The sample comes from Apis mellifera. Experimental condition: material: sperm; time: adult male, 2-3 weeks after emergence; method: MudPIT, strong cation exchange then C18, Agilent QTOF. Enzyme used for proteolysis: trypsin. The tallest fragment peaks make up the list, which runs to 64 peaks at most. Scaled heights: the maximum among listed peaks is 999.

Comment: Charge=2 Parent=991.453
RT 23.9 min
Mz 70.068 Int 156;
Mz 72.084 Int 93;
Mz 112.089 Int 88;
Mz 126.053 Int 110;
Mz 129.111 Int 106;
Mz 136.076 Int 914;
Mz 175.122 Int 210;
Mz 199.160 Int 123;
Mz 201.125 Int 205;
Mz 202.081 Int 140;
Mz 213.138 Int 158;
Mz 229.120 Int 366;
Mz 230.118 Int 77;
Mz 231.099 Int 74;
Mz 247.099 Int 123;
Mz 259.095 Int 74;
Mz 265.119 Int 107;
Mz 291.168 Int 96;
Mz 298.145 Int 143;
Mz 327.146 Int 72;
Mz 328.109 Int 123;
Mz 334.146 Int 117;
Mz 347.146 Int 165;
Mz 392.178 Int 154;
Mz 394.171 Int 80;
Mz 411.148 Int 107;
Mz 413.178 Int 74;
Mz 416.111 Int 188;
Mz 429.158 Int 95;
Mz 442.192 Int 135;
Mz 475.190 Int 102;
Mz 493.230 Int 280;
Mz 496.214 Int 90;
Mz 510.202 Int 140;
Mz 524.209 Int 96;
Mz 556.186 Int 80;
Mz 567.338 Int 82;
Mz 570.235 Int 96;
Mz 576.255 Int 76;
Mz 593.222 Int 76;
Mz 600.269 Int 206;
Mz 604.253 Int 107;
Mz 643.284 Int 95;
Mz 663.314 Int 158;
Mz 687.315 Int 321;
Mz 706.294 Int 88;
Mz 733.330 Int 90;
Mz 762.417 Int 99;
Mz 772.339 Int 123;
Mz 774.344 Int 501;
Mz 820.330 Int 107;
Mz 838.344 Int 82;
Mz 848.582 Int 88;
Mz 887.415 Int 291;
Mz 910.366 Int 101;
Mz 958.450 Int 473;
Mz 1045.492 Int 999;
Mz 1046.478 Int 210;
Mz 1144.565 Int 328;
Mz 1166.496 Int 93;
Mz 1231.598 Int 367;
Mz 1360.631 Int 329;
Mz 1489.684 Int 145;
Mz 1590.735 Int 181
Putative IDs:
1. DIYTEESVSALSSFYDR (prob. 0.99)
Modifications: none
Elemental formula: C87H128N20O33
Intensity explained: 64%
Bonds covered: 13 of 16
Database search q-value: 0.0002
Observed mass: 1980.891 Da
Residues the ladder does not order: D1-I2, F14-D16
Fragment assignments:
ion	m/z
y1	175.12
y4	600.27
y5	687.32
y6	774.34
y7	887.42
y8	958.45
y9	1045.49
y10	1144.57
y11	1231.60
y12	1360.63
y13	1489.68
y14	1590.74
b2	229.12
b3	392.18
b4	493.23
b7	838.34
b5-H2O	604.25
b7-H2O	820.33
a2	201.13
int(TE)	231.10
int(EE)	259.10
int(YT)	265.12
imm(R-NH3)	112.09
imm(R)	129.11
imm(Y)	136.08
y9+i	1046.48